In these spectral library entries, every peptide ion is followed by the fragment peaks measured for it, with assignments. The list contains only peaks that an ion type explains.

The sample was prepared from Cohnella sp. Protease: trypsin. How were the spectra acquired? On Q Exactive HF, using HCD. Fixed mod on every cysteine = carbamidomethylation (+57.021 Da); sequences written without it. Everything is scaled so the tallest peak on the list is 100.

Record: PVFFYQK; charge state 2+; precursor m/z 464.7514
169.134|100 a2
129.103|57 y1-H2O
732.371|54 y5
197.129|40 b2
147.113|29 y1
120.081|25 imm F
136.076|23 imm Y
438.235|19 y3
130.087|17 y1-NH3
831.439|17 y6
585.306|14 y4
258.145|13 y2-NH3
275.171|12 y2
344.195|11 b3
Posterior probability: 99%